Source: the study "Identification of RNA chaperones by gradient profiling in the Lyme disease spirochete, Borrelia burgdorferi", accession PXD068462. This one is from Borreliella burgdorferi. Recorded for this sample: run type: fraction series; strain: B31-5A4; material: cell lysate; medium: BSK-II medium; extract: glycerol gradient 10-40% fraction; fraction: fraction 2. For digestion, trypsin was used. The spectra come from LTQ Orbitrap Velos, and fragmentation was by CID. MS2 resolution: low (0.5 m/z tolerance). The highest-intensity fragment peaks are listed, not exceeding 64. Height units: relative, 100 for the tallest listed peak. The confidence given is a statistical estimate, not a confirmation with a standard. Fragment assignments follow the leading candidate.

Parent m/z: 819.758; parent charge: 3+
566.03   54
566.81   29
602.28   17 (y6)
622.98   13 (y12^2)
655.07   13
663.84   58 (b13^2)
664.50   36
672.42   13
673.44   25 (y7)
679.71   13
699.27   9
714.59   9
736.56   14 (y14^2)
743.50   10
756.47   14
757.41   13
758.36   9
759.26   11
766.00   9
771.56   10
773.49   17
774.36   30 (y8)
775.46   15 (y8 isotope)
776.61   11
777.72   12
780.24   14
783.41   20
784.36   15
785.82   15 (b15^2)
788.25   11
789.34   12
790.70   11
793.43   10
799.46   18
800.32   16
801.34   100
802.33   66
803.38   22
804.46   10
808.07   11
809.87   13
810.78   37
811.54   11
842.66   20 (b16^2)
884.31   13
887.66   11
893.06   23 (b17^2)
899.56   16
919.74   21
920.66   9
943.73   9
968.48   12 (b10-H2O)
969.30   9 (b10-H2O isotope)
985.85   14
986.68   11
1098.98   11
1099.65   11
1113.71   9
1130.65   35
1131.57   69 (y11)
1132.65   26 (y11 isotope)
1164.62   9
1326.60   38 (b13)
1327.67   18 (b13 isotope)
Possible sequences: {"IELSGAQEASINLPFITADAN[+0.9840]GPK": "85%", "something else": "15%"}
Mods: deamidation on N21
Chemical formula: C108H173N27O38
Source protein: Chaperone protein DnaK (dnaK, P0C922)
Location: 266-289
Organism: Borreliella burgdorferi
Precursor neutral mass: 2456.252 Da
Residues the ladder does not order: I1-S10, I11-N12, P14-F15, D19-K24